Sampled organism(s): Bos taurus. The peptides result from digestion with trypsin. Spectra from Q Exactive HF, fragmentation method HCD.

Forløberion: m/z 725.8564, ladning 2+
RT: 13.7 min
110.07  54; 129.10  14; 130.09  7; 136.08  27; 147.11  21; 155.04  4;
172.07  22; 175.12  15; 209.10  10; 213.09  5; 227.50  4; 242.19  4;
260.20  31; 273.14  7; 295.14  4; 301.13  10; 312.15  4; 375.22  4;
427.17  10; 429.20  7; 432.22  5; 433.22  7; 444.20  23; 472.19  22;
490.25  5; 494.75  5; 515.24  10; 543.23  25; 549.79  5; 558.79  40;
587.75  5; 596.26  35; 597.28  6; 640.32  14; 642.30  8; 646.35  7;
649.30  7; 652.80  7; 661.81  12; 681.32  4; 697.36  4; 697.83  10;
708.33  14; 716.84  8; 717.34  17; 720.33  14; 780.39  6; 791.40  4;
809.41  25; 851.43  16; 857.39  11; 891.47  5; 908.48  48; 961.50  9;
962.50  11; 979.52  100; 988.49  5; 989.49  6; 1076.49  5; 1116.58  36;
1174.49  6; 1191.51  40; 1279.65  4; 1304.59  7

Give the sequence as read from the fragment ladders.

The precursor sits at m/z 725.8564 with charge 2+, so the neutral mass is 1449.698 Da.

Beginning at water plus a proton (19.018), read the y ions from the C-terminus:
y1 147.11: +128.09 = K
y2 260.20: +113.09 = L/I
y3 375.22: +115.02 = D
y4 490.25: +115.03 = D
y5 646.35: +156.10 = R
y6 809.41: +163.06 = Y
y7 908.48: +99.07 = V
y8 979.52: +71.04 = A
y9 1116.58: +137.06 = H
y10 1279.65: +163.07 = Y
Intact peptide (MH+) less the final y ion: 171.06 = a gap that fits G + N (order open)

b ladder from the N-terminus, baseline proton = 1.007:
b2 172.07: +171.06 = a gap that fits G + N (order open)
b4 472.19: +300.12 = a gap that fits H + Y, or N + W (order open)
b5 543.23: +71.04 = A
b6 642.30: +99.07 = V
b 1076.49: +434.19 = a stretch of undetermined residues
b 1191.51: +115.02 = D
b 1304.59: +113.08 = L/I
The gap from the last b ion to the whole peptide (MH+, less water) is 128.10, which corresponds to K

These steps get as far as (171.06 Da)YHAVYRDDLK, leaving the gaps open. Read L as L or I.

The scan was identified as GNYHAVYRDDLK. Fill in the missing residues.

171.06 Da is GN, whose residues add up to 171.064.
Calculated mass 1449.700 Da; observed 1449.698 Da.

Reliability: near certain
Annotation: 147.11 [y(1)], 260.20 [y(2)], 375.22 [y(3)], 490.25 [y(4)], 646.35 [y(5)], 809.41 [y(6)], 908.48 [y(7)], 979.52 [y(8)], 1116.58 [y(9)], 558.79 [y(9)^2], 1279.65 [y(10)], 640.32 [y(10)^2], 172.07 [b(2)], 472.19 [b(4)], 543.23 [b(5)], 642.30 [b(6)], 1076.49 [b(9)], 1191.51 [b(10)], 596.26 [b(10)^2], 1304.59 [b(11)], 652.80 [b(11)^2], 129.10 [y(1)-H2O], 130.09 [y(1)-NH3], 242.19 [y(2)-H2O], 791.40 [y(6)-H2O], 961.50 [y(8)-H2O], 962.50 [y(8)-NH3], 549.79 [y(9)-H2O^2], 155.04 [b(2)-NH3], 1174.49 [b(10)-NH3], 587.75 [b(10)-NH3^2], 444.20 [a(4)], 515.24 [a(5)], 717.34 [precursor-NH3^2], 209.10 [internal HA], 273.14 [internal YH-CO], 301.13 [internal YH], 110.07 [Imm-H], 136.08 [Imm-Y]